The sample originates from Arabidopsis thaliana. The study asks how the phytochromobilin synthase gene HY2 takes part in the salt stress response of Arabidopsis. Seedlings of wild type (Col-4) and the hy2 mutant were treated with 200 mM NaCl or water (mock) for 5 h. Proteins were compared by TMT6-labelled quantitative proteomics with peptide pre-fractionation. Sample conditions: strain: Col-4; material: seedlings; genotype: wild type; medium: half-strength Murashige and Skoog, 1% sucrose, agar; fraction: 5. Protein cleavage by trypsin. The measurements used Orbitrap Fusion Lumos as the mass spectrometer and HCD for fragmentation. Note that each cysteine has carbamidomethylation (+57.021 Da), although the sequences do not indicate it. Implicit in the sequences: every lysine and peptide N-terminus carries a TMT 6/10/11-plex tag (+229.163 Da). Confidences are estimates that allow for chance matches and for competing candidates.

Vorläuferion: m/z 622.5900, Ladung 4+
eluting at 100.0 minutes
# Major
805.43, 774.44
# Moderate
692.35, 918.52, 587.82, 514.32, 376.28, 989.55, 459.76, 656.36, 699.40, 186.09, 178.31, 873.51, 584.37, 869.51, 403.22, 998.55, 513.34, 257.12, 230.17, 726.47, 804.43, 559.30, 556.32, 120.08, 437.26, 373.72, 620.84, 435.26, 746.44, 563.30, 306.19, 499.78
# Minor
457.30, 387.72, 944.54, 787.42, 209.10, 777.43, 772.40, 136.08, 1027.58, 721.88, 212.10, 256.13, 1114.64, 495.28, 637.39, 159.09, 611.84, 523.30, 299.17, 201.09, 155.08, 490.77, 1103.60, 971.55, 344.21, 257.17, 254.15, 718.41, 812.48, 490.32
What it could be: {"NLGPYVATMAEIEGLDAHK": 0.99}
Modifications: only the fixed ones
Elemental formula: C105[13C]8H181N25[15N]2O33S
Theoretical neutral mass: 2486.3245 Da
Bond coverage: 17 of 18
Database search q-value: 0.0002
Observed mass: 2486.331 Da
Labelled peaks: 376.28 [y1 +K]; 513.34 [y2 +H]; 257.17 [y2^2+]; 584.37 [y3 +A]; 699.40 [y4 +D]; 812.48 [y5 +L]; 869.51 [y6 +G]; 435.26 [y6^2+]; 998.55 [y7 +E]; 499.78 [y7^2+]; 556.32 [y8^2+ +I]; 620.84 [y9^2+ +E]; 656.36 [y10^2+ +A]; 721.88 [y11^2+ +M]; 772.40 [y12^2+ +T]; 344.21 [b1 +N]; 457.30 [b2 +L]; 514.32 [b3 +G]; 774.44 [b5 +PY]; 873.51 [b6 +V]; 944.54 [b7 +A]; 490.77 [y7-H2O^2+]; 611.84 [y9-H2O^2+]; 1027.58 [b8-H2O]; 746.44 [a5]; 136.08 [Imm-Y]; 230.17 [whole tag]